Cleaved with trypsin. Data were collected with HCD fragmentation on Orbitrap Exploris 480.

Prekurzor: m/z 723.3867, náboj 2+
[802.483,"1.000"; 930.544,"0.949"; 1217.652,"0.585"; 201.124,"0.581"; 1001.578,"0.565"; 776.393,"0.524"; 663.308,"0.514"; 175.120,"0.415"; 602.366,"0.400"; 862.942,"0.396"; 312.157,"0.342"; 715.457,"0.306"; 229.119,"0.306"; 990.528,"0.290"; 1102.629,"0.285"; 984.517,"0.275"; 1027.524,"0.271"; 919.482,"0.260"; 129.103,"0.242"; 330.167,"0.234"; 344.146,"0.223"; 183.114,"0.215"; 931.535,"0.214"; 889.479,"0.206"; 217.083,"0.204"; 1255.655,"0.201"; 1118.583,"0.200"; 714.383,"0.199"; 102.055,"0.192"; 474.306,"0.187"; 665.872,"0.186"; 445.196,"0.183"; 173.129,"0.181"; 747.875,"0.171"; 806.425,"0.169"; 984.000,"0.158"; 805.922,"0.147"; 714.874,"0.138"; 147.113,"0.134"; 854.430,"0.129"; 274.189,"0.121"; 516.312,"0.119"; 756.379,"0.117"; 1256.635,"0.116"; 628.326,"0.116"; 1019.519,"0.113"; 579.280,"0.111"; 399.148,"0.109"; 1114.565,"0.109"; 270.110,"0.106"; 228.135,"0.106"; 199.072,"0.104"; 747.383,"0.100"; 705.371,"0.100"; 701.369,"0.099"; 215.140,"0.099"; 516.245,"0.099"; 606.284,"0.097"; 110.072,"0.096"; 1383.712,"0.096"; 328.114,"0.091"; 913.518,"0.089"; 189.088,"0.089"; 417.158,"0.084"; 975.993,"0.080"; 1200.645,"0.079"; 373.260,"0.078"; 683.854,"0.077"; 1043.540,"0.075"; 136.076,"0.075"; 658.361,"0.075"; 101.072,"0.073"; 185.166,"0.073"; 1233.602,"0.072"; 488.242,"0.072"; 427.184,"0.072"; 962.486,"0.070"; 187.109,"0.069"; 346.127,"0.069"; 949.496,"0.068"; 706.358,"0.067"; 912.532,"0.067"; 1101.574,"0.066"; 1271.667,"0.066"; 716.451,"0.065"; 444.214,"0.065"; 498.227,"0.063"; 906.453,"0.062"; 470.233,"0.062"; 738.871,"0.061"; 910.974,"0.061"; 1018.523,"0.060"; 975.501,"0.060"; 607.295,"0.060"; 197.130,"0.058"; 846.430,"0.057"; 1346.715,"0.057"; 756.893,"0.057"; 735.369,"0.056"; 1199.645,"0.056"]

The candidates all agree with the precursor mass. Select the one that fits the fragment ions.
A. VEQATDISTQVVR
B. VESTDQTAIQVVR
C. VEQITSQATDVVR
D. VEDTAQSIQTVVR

D fits best.

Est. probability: 0.99
Peak assignments:
- y7+, 802.483
- y8+, 930.544
- y11+, 1217.652
- a2+, 201.124
- y9+, 1001.578
- y1+, 175.120
- y5+, 602.366
- y6+, 715.457
- b2+, 229.119
- y10+, 1102.629
- b3+, 344.146
- internal DT, 217.083
- precursor-H2O++, 714.383
- imm E, 102.055
- y4+, 474.306
- b4+, 445.196
- precursor-NH3++, 714.874
- y2+, 274.189
- internal DT-H2O, 199.072
- internal EDT-H2O, 328.114
- y8-NH3+, 913.518
- internal DT-CO, 189.088
- y11-NH3+, 1200.645
- y3+, 373.260
- imm Q, 101.072
- b4-H2O+, 427.184
- internal EDT, 346.127
- y8-H2O+, 912.532
- b12+, 1271.667
- b5-H2O+, 498.227
- y12+, 1346.715
- y11-H2O+, 1199.645
Looks chimeric with: LSEINVQQHQTILGSQSER (3+, m/z 723.05): b3+ 330.167, y5+ 606.284, y6+ 663.308, y7+ 776.393, y8+ 889.479, y9+ 990.528, y10+ 1118.583, y11+ 1255.655, y12+ 1383.712